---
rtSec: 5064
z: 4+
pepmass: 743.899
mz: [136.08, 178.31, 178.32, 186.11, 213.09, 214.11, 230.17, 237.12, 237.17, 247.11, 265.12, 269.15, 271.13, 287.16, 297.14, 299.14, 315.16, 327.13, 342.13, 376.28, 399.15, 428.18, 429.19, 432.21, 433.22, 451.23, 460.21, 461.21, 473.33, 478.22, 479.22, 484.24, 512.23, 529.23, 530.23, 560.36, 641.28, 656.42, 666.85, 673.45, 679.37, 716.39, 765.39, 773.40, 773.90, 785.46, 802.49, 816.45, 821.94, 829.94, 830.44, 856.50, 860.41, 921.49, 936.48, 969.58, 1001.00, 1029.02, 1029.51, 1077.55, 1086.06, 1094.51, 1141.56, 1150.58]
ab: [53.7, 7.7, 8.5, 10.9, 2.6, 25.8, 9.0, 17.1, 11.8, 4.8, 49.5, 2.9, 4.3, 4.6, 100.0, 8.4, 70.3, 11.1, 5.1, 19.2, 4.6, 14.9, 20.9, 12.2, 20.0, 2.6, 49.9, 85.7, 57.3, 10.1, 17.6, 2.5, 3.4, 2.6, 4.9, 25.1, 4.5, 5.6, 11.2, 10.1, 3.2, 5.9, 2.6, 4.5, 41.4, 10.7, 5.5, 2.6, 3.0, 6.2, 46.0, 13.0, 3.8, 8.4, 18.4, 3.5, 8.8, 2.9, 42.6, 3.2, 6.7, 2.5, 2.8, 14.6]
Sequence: (+229.16)-QC(+57.02)NLDK(+229.16)DVDLPDEGLELSPK(+229.16) [90%]
Chemical formula: C120[13C]12H217N28[15N]3O43S
Monoisotopic mass: 2971.5781 Da
Bond coverage: 13 of 19
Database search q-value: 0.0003
Neutral mass: 2971.567 Da
Stretches of unproven order: Q1-D5, K6-D7, P11-D12
What each peak is: 376.28 y(1), 473.33 y(2), 237.17 y(2)++, 560.36 y(3), 673.45 y(4), 802.49 y(5), 860.41 b(5), 666.85 b(7)++, 716.39 b(8)++, 773.90 b(9)++, 830.44 b(10)++, 936.48 b(12)++, 1001.00 b(13)++, 1029.51 b(14)++, 1086.06 b(15)++, 1150.58 b(16)++, 656.42 y(4)-NH3, 785.46 y(5)-NH3, 765.39 b(9)-NH3++, 821.94 b(10)-NH3++, 1077.55 b(15)-NH3++, 342.13 int(PDE), 399.15 int(PDEG), 641.28 int(PDEGLE), 230.17 tag ion

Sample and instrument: This one is from Arabidopsis thaliana. Conditions of this sample: strain: Col-4; material: seedlings; genotype: wild type; medium: half-strength Murashige and Skoog, 1% sucrose, agar; fraction: 5. Digestion protease: trypsin. Spectra were recorded on Orbitrap Fusion Lumos using HCD fragmentation.